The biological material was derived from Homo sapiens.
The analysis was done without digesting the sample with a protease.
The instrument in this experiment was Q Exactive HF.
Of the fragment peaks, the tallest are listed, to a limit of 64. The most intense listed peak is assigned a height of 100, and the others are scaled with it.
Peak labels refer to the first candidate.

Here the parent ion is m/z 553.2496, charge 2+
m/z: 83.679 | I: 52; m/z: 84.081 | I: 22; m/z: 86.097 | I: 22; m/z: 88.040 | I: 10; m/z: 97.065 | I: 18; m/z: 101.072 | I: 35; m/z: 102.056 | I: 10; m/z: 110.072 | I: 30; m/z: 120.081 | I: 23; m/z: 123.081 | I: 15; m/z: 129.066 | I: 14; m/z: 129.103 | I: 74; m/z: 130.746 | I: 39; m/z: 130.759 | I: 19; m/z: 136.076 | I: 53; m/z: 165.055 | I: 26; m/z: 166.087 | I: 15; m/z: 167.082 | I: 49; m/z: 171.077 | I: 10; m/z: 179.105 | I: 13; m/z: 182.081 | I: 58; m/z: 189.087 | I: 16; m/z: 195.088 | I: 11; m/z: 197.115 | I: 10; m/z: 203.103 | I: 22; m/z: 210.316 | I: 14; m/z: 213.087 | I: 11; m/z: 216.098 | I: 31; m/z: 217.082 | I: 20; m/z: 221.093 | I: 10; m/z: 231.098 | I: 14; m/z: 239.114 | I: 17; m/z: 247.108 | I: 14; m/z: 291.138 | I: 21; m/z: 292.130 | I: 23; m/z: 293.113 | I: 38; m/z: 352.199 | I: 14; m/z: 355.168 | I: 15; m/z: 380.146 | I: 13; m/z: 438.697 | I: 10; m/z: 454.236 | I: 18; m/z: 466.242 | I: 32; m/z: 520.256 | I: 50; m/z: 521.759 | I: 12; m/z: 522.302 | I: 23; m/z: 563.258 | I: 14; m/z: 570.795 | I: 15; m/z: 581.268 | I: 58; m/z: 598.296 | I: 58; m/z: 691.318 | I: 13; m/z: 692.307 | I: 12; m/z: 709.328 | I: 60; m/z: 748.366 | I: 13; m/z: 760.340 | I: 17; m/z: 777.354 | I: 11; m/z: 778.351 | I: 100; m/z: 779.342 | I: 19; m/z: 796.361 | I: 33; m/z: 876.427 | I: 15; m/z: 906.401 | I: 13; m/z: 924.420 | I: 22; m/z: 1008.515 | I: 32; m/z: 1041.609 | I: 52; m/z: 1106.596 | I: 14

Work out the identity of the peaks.
778.351 = b7-H2O, 709.328 = b6, 581.268 = b5, 182.081 = y1, 136.076 = Y immonium, 293.113 = y2-NH3, 101.072 = Q immonium, 796.361 = b7, 466.242 = b4, 216.098 = QS internal, 110.072 = H immonium, 292.130 = y2-H2O, 924.420 = b8, 86.097 = L/I immonium, 291.138 = b5++, 239.114 = b2, 355.168 = b6++, 352.199 = b3, 563.258 = b5-H2O, 691.318 = b6-H2O, 380.146 = y3-NH3, 906.401 = b8-H2O, 692.307 = b6-NH3, 88.040 = D immonium

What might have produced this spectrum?
HTINDQSQY (99%)

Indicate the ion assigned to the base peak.
You are looking at b7-H2O at m/z 778.351, which corresponds to the first 7 residues (HTINDQS), charge 1+ after loss of water.

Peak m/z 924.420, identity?
Peak m/z 924.420 -> b8: the first 8 residues (HTINDQSQ), charge 1+.